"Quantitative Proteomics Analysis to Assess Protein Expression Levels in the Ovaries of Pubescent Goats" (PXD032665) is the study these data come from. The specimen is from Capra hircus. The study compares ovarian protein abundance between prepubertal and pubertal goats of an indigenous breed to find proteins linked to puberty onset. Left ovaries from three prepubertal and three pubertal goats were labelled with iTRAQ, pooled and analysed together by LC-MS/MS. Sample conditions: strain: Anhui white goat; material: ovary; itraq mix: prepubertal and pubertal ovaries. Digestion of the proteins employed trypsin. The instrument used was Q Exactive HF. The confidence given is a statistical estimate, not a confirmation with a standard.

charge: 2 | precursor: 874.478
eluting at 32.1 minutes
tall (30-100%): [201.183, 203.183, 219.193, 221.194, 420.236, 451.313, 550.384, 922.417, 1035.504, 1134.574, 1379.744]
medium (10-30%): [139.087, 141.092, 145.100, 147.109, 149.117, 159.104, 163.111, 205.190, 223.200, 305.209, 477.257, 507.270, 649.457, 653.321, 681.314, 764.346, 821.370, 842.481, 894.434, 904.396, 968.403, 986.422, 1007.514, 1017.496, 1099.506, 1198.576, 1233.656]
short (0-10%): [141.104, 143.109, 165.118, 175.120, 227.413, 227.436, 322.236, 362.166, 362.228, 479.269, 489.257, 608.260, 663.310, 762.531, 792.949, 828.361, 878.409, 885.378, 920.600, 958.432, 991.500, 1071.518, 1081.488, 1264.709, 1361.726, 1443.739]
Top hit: [iTRAQ8plex]-DSC[Propionamide]M[Oxidation]GTLVVK[iTRAQ8plex] (prob. 90%)
PTMs: an iTRAQ 8-plex tag on the N-terminus, propionamide on C3, oxidation on M4 and an iTRAQ 8-plex tag on K10
Chemical formula: C60[13C]14H130N18[15N]2O23S2
Share of listed intensity explained: 47%
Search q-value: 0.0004
Observed mass: 1746.941 Da
Residues the ladder does not order: none
Matched peaks:
451.313	y1
550.384	y2
649.457	y3
762.531	y4
920.600	y6
420.236	b1
507.270	b2
681.314	b3
828.361	b4
885.378	b5
986.422	b6
1099.506	b7
1198.576	b8
489.257	b2-H2O
663.310	b3-H2O
821.370	b5-CH4SO
922.417	b6-CH4SO
968.403	b6-H2O
1035.504	b7-CH4SO
1081.488	b7-H2O
1134.574	b8-CH4SO
479.269	a2
653.321	a3
842.481	precursor-CH4SO++
305.209	cleaved tag